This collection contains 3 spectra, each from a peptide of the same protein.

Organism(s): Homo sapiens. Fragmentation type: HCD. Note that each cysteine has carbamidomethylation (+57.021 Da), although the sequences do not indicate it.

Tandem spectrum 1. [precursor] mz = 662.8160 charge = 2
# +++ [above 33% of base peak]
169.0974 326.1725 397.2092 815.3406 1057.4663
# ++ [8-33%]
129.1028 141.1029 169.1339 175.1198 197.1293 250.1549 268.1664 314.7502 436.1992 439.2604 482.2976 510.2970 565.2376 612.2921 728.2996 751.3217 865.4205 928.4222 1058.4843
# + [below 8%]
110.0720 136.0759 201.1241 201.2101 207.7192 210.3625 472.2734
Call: APVEISYENM[Oxidation]R
Confidence: secure, 99%
Other possibilities: none found
Peak labels: 815.34 y6, 397.21 b4, 326.17 internal PVE, 1057.47 y8, 169.10 b2, 268.17 b3, 928.42 y7, 197.13 internal PV, 169.13 internal PV-CO, 141.10 a2, 482.30 a5, 728.30 y5, 510.30 b5, 565.24 y4, 250.15 b3-H2O, 436.20 y3, 175.12 y1, 136.08 imm Y, 201.12 internal IS

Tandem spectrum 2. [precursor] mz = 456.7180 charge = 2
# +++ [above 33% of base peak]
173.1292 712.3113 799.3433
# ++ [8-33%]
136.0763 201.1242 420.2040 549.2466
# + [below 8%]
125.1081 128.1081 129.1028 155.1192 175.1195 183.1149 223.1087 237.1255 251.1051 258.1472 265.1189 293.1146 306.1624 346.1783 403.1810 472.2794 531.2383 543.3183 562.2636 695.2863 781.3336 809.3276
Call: ISYENMR
Confidence: secure, 99%
Other possibilities: none found
Peak labels: 712.31 y5, 799.34 y6, 173.13 a2, 549.25 y4, 201.12 b2, 136.08 imm Y, 420.20 y3, 781.33 y6-H2O, 223.11 internal SY-CO, 175.12 y1, 293.11 internal YE, 265.12 internal YE-CO, 346.18 b3-H2O, 531.24 y4-H2O, 306.16 y2, 251.11 internal SY, 695.29 y5-NH3, 183.11 b2-H2O, 403.18 y3-NH3

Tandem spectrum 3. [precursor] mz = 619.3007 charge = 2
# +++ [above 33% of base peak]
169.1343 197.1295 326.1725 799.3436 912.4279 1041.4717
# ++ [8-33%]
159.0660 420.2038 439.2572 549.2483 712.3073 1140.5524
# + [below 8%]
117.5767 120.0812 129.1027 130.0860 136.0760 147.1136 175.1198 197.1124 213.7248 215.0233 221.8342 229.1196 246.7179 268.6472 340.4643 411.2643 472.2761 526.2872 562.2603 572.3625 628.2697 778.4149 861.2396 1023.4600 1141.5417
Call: PVEISYENMR
Confidence: secure, 99%
Other possibilities: none found
Peak labels: 169.13 a2, 1041.47 y8, 326.17 b3, 799.34 y6, 197.13 b2, 912.43 y7, 712.31 y5, 439.26 b4, 420.20 y3, 549.25 y4, 1023.46 y8-H2O, 411.26 a4, 175.12 y1, 136.08 imm Y, 562.26 y9-NH3^2, 229.12 internal VE, 526.29 b5

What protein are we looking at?
Protein tyrosine phosphatase type IVA 2 (PTP4A2, Q12974).

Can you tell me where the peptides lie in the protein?
APVEISYENMR (5-15), PVEISYENMR (6-15), ISYENMR (9-15).

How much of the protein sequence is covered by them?
Coverage by residue: 11 of 167 (7%).